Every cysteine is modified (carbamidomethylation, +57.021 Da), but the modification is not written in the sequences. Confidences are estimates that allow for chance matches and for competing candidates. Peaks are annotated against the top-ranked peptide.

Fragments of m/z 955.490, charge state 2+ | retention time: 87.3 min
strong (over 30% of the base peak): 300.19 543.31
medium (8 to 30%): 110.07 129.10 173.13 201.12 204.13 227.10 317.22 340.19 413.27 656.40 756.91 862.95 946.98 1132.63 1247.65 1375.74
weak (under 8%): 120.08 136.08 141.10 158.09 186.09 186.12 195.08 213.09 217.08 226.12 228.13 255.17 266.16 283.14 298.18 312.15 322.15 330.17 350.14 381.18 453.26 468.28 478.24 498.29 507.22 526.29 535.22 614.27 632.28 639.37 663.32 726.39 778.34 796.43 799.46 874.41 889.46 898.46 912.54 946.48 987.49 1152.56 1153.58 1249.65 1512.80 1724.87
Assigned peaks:
m/z 110.07: immonium H
m/z 136.08: immonium Y
m/z 158.09: a2
m/z 186.09: b2
m/z 283.14: b3
m/z 298.18: internal PSI
m/z 350.14: internal PDH
m/z 381.18: internal DHK
m/z 478.24: internal PDHK
m/z 507.22: a5
m/z 526.29: y5-H2O
m/z 535.22: b5
m/z 663.32: b6
m/z 756.91: y13 2+
m/z 778.34: b7
m/z 799.46: y7
m/z 862.95: y15 2+
m/z 889.46: y16-H2O 2+
m/z 898.46: y16 2+
m/z 912.54: y8
m/z 946.48: prec-H2O 2+
m/z 946.98: prec-NH3 2+
m/z 1132.63: y10
m/z 1247.65: y11
m/z 1375.74: y12
m/z 1512.80: y13
m/z 1724.87: y15
Proposed peptide: NAPDHKDGYIRVPSILD
Estimated probability: 99%
Lower-ranked matches: none
Modifications: none | Elemental formula: C84H132N24O27 | Monoisotopic mass: 1908.9694 Da | Share of listed intensity explained: 33% | Bonds covered: 9 of 16 | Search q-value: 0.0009 | Protein: Glutamyl-tRNA(Gln) amidotransferase subunit C (gatC, O06492) | Neutral mass: 1908.965 Da

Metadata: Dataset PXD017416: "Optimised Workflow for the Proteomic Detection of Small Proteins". The sample derives from Bacillus subtilis subsp. subtilis str. 168. Proteolysis was carried out with trypsin. Ion dissociation was performed by HCD.